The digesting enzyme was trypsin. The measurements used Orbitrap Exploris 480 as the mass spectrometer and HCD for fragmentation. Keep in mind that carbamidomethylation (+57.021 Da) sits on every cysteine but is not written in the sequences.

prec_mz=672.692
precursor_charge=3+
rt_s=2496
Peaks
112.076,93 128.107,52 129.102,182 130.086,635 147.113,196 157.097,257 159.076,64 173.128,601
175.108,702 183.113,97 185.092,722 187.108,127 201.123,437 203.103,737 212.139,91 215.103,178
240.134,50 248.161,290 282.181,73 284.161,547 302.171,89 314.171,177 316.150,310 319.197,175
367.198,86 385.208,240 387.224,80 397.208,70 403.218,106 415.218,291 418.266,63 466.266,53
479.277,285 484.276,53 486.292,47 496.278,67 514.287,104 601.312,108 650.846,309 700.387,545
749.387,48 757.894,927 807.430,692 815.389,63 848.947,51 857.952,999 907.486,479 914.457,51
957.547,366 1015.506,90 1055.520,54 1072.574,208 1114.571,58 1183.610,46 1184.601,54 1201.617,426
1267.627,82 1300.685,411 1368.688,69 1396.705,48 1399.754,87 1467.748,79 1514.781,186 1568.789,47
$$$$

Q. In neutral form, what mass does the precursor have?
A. A neutral mass of 2015.054 Da follows from (m/z − 1.00728) × 3.

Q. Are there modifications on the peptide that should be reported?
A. No modifications to list.

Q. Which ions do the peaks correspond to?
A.
147.113 y1 +K
248.161 y2 +T
319.197 y3 +A
418.266 y4 +V
957.547 y9
479.277 y9++
1072.574 y10 +D
1201.617 y11 +E
601.312 y11++
1300.685 y12 +V
650.846 y12++
1399.754 y13 +V
1514.781 y14 +D
757.894 y14++
807.430 y15++ +V
857.952 y16++ +T
907.486 y17++ +V
203.103 b2 +TT
302.171 b3 +V
403.218 b4 +T
129.102 y1-H2O
130.086 y1-NH3
201.123 y4-NH3++
1183.610 y11-H2O
749.387 y14-NH3++
848.947 y16-H2O++
185.092 b2-H2O
284.161 b3-H2O
385.208 b4-H2O
484.276 b5-H2O
1396.705 b13-NH3
175.108 a2
187.108 int(VD-CO)
215.103 int(VD)
314.171 int(VDV)
316.150 int(TVD)
415.218 int(VTVD)

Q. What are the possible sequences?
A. TTVTVDVVEDTRPGQVATK
Estimated confidence: 99%
Lower-ranked matches: -

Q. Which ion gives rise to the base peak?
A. For m/z 857.952, the assignment is y16++: the last 16 residues (TVDVVEDTRPGQVATK), charge 2+.

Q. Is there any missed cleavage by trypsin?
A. Missed cleavages: none.